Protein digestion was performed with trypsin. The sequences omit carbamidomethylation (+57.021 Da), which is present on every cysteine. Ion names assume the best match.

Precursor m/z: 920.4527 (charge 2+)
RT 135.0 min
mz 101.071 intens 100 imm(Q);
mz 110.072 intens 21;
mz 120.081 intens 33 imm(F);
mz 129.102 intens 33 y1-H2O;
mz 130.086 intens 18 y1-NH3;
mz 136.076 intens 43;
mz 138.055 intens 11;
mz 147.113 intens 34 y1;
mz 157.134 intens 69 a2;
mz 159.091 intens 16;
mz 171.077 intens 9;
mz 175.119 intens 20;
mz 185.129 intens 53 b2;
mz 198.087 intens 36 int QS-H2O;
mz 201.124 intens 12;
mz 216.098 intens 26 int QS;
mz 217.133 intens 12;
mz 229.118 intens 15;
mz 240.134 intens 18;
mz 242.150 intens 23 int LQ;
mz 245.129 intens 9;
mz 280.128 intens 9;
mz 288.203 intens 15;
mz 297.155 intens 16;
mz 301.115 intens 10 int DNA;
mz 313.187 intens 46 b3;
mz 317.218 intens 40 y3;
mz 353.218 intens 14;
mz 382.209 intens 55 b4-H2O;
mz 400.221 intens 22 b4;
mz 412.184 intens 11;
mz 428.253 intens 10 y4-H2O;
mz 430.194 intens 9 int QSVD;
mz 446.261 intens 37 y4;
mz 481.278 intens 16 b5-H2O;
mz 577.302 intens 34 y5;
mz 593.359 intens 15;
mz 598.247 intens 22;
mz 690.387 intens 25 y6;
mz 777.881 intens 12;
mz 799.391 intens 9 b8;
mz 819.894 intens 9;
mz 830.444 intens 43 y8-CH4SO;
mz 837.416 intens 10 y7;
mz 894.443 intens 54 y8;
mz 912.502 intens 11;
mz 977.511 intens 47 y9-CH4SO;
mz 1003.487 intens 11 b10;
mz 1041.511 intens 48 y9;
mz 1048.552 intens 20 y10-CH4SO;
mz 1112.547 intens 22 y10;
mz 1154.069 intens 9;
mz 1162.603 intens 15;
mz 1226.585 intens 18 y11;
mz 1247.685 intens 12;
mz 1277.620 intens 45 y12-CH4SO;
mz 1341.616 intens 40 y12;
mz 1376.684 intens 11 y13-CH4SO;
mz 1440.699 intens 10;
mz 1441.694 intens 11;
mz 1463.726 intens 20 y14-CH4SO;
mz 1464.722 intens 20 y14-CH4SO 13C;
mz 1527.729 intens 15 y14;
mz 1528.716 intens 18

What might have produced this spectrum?
ALQSVDNAFGM[Oxidation]LMEGLK, high

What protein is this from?
Ectonucleotide pyrophosphatase/phosphodiesterase family member 3 (Enpp3, Q6DYE8), residues 341 to 357.

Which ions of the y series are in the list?
y1, y3, y4, y5, y6, y7, y8, y9, y10, y11, y12 and y14.